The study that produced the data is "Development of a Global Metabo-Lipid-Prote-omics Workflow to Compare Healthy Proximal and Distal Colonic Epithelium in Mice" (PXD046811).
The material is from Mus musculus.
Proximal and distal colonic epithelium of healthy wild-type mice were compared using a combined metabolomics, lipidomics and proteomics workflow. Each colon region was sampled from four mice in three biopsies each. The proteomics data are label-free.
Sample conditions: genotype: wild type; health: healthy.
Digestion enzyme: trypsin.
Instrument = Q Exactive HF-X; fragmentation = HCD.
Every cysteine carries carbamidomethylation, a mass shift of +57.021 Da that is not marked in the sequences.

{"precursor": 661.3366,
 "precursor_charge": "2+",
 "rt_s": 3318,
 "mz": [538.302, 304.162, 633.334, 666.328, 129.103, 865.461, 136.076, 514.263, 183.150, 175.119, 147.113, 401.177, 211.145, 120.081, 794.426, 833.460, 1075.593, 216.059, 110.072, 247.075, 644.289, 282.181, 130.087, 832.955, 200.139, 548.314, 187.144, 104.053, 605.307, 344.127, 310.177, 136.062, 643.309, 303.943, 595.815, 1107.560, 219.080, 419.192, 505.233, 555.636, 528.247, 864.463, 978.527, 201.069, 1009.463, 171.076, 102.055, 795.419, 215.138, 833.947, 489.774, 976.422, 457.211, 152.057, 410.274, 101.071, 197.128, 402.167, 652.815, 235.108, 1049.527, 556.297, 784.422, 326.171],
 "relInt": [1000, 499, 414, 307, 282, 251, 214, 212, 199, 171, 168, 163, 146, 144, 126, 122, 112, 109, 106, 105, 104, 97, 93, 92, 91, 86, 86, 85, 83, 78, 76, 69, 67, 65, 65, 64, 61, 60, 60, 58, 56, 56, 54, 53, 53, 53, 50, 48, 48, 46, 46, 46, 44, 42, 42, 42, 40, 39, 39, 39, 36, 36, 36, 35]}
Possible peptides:
* MDPLAKPMQYK | 0.99
Elemental formula: C59H96N14O16S2
Calculated monoisotopic mass: 1320.6570 Da
Precursor error: +1.2 ppm
Intensity explained: 45%
Bonds covered: 8 of 10
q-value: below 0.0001
Source protein: Ubiquitin carboxyl-terminal hydrolase 15 (Usp15, Q8R5H1)
Annotated peaks: 101.071 immonium Q, 104.053 immonium M, 129.103 y1-H2O, 130.087 y1-NH3, 136.076 immonium Y, 147.113 y1, 219.080 a2, 247.075 b2, 282.181 internal-PLA, 310.177 y2, 326.171 internal-DPL, 344.127 b3, 410.274 internal-PLAK, 457.211 b4, 489.774 y8 2+, 528.247 b5, 538.302 y9 2+, 595.815 y10 2+, 666.328 y5, 794.426 y6, 865.461 y7, 1075.593 y9